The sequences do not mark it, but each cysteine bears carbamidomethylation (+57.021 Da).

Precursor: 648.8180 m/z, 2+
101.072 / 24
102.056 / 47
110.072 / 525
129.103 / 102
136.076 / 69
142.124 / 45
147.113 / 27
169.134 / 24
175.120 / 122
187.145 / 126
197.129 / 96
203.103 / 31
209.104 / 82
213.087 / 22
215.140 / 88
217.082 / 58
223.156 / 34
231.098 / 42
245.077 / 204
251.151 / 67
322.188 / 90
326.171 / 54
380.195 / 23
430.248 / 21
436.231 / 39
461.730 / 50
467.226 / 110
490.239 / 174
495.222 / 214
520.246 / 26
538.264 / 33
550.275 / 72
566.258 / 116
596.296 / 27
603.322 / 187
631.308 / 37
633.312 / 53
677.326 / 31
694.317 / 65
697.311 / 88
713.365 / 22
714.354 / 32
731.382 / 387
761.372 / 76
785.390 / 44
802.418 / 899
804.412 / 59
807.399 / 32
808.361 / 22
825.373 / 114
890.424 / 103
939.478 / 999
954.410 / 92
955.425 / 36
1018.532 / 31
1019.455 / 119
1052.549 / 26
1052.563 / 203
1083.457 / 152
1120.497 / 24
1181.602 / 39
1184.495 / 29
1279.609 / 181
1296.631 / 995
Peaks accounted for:
939.478 y8
1296.631 prec
802.418 y7
110.072 Imm-H
731.382 y6
495.222 b4
245.077 b2
1052.563 y9
603.322 y5
490.239 y4
175.120 y1
566.258 b5
467.226 a4
322.188 internal LHA
209.104 internal HA
251.151 internal LH
694.317 b6
217.082 a2
461.730 y8-NH3++
102.056 Imm-E
785.390 y7-NH3
1181.602 y10
223.156 internal LH-CO
538.264 a5
807.399 b7
714.354 y6-NH3
101.072 Imm-Q
380.195 internal ELH
713.365 y6-H2O
ID: DELHAQLSNNR
Confidence: secure, 99%
Close rivals: none found
Modifications: none; Formula: C52H85N19O20; Matched intensity: 73%; Cleavages seen: 8 of 10; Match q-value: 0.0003

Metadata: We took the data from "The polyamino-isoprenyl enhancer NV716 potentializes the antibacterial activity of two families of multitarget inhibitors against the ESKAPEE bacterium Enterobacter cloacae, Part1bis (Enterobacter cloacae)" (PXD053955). The sample material stems from Enterobacter cloacae. The sample: strain: ATCC 23355; material: cell lysate; extract: streptavidin enrichment of click-labelled proteins. The peptides come from proteins digested with trypsin. The measurements were made on Q Exactive Plus. The software merged each recognised isotope cluster into one peak at charge 1.